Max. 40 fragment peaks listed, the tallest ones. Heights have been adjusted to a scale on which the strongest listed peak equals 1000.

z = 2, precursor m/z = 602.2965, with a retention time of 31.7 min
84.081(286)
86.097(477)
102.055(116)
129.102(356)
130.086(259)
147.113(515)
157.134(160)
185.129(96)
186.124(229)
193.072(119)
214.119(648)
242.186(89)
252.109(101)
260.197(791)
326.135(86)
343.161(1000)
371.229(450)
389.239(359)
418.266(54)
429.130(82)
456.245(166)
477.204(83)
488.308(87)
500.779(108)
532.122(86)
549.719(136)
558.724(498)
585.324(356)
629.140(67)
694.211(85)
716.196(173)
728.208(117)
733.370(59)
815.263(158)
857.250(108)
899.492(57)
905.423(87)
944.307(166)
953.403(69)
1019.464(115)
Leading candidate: LANGDDAETAVK - probable, 90%
PTMs: none
Theoretical neutral mass: 1202.5779 Da
Mass error: +0.5 ppm
Bonds covered: 5 of 11
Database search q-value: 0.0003
Species: Segatella baroniae
Stretches of unproven order: L1-A2, G4-D5, D6-E8, T9-V11
Fragment assignments: {"immonium K-NH3": 84.08, "immonium L/I": 86.10, "immonium E": 102.06, "y1-H2O": 129.10, "y1-NH3": 130.09, "y1": 147.11, "a2": 157.13, "b2": 185.13, "y4": 418.27, "y7": 733.37, "y9": 905.42, "y10": 1019.46}

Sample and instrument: The sample was sourced from Segatella baroniae B14. Conditions of this sample: strain: B14; material: cells; medium: M2-B. Cleavage enzyme: trypsin. How were the spectra acquired? On Q Exactive HF, using HCD.